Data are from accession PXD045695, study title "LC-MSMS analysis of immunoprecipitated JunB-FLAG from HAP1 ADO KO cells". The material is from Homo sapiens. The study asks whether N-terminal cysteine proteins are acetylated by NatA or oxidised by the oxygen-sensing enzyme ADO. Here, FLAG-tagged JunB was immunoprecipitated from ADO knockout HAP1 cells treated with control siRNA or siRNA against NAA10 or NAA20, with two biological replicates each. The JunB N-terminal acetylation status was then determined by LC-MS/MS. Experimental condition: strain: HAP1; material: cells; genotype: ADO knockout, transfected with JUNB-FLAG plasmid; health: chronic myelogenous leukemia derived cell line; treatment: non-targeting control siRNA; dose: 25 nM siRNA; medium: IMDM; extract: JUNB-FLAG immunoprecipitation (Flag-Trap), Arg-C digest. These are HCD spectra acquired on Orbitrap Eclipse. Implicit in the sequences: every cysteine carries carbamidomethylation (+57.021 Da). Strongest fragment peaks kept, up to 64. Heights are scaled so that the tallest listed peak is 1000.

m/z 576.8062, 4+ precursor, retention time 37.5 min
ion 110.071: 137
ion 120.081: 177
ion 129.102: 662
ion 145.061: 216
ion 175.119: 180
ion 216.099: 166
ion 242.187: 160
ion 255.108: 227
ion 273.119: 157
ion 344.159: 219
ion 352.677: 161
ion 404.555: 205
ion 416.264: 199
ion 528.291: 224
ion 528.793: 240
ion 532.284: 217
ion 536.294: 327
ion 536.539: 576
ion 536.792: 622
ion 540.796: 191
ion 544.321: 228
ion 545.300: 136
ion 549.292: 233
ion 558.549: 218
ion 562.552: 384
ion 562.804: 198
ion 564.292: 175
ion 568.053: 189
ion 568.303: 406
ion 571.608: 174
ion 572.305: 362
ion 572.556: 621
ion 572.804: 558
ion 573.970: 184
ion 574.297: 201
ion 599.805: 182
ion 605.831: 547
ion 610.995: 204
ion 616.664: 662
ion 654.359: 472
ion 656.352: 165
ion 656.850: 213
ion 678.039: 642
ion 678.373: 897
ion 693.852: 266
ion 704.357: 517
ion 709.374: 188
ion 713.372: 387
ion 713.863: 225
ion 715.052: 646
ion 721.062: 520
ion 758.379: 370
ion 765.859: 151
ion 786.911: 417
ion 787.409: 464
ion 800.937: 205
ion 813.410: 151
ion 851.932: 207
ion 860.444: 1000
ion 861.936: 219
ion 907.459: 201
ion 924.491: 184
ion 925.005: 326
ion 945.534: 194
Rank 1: GSQALKFFNTHQLKCQLQR, probability 0.99
PTMs: only the fixed ones
Elemental formula: C101H162N32O28S
Calculated monoisotopic mass: 2303.1957 Da
Explained intensity: 62%
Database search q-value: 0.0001
Observed mass: 2303.196 Da
Peak identities:
| m/z | ion |
|---|---|
| 175.119 | y1 +R |
| 416.264 | y3 +LQ |
| 544.321 | y4 +Q |
| 704.357 | y5 +C |
| 352.677 | y5++ |
| 945.534 | y7 +LK |
| 605.831 | y9++ +HQ |
| 656.352 | y10++ +T |
| 713.372 | y11++ +N |
| 786.911 | y12++ +F |
| 860.444 | y13++ +F |
| 573.970 | y13+++ |
| 924.491 | y14++ +K |
| 616.664 | y14+++ |
| 654.359 | y15+++ +L |
| 678.039 | y16+++ +A |
| 540.796 | y17++++ +Q |
| 562.552 | y18++++ +S |
| 145.061 | b2 +GS |
| 273.119 | b3 +Q |
| 344.159 | b4 +A |
| 800.937 | b14++ |
| 528.793 | y8-NH3++ |
| 851.932 | y13-NH3++ |
| 255.108 | b3-H2O |
| 568.303 | b6-NH3 |
| 572.305 | p-H2O++++ |
| 572.556 | p-NH3++++ |
| 216.099 | internal-SQ |
| 242.187 | internal-LK |
| 110.071 | imm. H |
| 120.081 | imm. F |
| 562.804 | y18++++ isotope |
| 572.804 | p-NH3++++ isotope |
| 656.850 | y10++ isotope |
| 678.373 | y16+++ isotope |
| 787.409 | y12++ isotope |